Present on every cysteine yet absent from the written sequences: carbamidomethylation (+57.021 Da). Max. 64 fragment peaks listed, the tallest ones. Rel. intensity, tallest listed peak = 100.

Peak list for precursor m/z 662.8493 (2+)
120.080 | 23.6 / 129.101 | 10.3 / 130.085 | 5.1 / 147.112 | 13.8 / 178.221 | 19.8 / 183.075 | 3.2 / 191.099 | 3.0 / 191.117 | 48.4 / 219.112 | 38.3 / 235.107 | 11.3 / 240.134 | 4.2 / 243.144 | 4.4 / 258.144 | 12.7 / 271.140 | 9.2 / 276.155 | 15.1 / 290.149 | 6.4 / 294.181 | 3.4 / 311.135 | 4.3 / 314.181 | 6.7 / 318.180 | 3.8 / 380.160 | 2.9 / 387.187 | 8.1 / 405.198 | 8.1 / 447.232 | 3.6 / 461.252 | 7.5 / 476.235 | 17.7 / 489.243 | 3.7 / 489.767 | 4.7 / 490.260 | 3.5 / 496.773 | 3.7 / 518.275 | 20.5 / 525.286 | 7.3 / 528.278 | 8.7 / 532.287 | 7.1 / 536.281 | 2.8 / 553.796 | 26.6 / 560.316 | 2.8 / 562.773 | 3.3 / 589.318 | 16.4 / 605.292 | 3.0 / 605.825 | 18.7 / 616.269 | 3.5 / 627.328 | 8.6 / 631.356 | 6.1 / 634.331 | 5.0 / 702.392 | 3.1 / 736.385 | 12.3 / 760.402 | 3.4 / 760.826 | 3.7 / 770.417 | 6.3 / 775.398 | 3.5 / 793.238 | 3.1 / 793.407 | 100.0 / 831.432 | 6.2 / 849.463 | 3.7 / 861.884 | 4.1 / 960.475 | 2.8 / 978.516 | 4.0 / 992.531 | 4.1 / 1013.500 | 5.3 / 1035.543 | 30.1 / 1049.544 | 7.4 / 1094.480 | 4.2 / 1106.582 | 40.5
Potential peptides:
1) AFAK(gg)GFLAEEK - 99%
PTMs: a diglycine remnant of ubiquitin on K4 | Monoisotopic mass: 1323.6823 Da | Cleavages seen: 8 of 10 | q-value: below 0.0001 | Protein match: Retinol dehydrogenase 11 (RDH11, Q8TC12) | Taxon: Homo sapiens | Neutral mass: 1323.684 Da
What each peak is:
y7: 793.407
a2: 191.117
y9: 1106.582
b2: 219.112
y8: 1035.543
y9^2: 553.796
F immonium: 120.080
y8^2: 518.275
y4: 476.235
y2: 276.155
y1: 147.112
y2-H2O: 258.144
y1-H2O: 129.101
y10^2: 627.328
y3-H2O: 387.187
y3: 405.198
internal FAK(gg): 461.252
b9: 1049.544
b4: 532.287
internal AK(gg): 314.181
b3: 290.149
y1-NH3: 130.085
internal GFL: 318.180
b7: 849.463
internal K(gg)GF: 447.232
y7-H2O: 775.398
internal K(gg)GFL: 560.316

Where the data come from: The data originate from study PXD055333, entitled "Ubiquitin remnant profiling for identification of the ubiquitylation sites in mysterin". Sample: Homo sapiens. Conditions of this sample: strain: HEK293T; material: cells; genotype: mysterin RING finger and RZ finger mutant (H4014N/H4509A) overexpression; extract: K-ε-GG ubiquitin remnant peptide enrichment. The proteins underwent trypsin digestion. Peptides were fragmented with HCD and the spectra were recorded on Orbitrap Fusion Lumos.